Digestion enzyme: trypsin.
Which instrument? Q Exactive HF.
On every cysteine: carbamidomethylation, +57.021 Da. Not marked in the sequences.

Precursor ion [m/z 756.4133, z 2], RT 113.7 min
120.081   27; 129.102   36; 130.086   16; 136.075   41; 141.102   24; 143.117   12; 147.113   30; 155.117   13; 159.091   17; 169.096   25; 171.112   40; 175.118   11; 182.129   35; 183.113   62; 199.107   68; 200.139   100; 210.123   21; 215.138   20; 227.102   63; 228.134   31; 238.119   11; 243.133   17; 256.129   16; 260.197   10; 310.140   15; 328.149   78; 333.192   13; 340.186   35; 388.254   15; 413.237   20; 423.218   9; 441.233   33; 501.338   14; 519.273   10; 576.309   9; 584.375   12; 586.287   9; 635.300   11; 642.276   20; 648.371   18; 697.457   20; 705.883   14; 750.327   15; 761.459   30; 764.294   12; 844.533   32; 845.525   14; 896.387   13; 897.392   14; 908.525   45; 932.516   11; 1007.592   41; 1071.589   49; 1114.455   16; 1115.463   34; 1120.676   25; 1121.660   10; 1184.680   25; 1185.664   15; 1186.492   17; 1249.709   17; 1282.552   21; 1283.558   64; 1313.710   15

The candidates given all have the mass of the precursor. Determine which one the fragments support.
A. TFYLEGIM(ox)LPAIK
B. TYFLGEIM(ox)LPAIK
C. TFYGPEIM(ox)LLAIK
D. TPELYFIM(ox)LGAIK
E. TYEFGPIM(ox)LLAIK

D, TPELYFIM(ox)LGAIK.

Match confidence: high
Ions assigned:
mz,ion
147.113,y1
260.197,y2
388.254,y4
501.338,y5
648.371,y6
761.459,y7
908.525,y8
1071.589,y9
1184.680,y10
1313.710,y11
705.883,y12++
199.107,b2
328.149,b3
441.233,b4
129.102,y1-H2O
130.086,y1-NH3
584.375,y6-CH4SO
697.457,y7-CH4SO
844.533,y8-CH4SO
1007.592,y9-CH4SO
1120.676,y10-CH4SO
1249.709,y11-CH4SO
310.140,b3-H2O
423.218,b4-H2O
586.287,b5-H2O
171.112,a2
413.237,a4
340.186,internal-PEL
120.081,immonium F
136.075,immonium Y